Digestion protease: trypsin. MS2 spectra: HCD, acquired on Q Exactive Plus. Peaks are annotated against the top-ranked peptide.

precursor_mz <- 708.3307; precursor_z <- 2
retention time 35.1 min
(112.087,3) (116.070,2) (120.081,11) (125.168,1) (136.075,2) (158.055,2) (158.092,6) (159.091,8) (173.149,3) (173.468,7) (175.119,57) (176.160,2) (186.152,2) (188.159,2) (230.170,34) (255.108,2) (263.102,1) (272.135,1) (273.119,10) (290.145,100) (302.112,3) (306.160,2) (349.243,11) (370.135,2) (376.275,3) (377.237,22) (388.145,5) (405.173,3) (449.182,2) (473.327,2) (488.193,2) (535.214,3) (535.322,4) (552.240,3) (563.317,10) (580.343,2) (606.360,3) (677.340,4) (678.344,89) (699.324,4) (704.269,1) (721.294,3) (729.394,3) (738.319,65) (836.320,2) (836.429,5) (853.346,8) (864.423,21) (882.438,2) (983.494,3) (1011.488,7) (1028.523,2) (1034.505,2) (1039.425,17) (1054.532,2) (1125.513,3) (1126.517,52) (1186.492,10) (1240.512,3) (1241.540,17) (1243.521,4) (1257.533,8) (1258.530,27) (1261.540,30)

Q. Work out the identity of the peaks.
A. 112.087 -> imm. R-NH3, 120.081 -> imm. F, 158.092 -> y1-NH3, 159.091 -> imm. W, 175.119 -> y1, 230.170 -> cleaved tag, 263.102 -> internal FD, 272.135 -> y2-H2O, 273.119 -> y2-NH3, 290.145 -> y2, 302.112 -> internal WD, 349.243 -> a1, 377.237 -> b1, 388.145 -> y3-NH3, 405.173 -> y3, 449.182 -> internal DWF, 488.193 -> internal WDW, 535.214 -> y4-NH3, 535.322 -> a2, 552.240 -> y4, 563.317 -> b2, 678.344 -> b3, 699.324 -> prec-H2O 2+, 721.294 -> y5-NH3, 738.319 -> y5, 836.320 -> y6-NH3, 836.429 -> a4, 853.346 -> y6, 864.423 -> b4, 983.494 -> a5, 1011.488 -> b5, 1039.425 -> y7, 1126.517 -> b6, 1241.540 -> b7

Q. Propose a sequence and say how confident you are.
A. [TMT6plex]-FWDWFDDR (0.99)

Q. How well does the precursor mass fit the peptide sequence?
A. Since the calculated m/z is 708.3327, the error works out to -2.9 ppm.

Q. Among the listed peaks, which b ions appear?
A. b1, b2, b3, b4, b5, b6 and b7.

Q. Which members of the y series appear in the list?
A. y1, y2, y3, y4, y5, y6 and y7.

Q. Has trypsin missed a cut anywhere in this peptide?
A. There are none.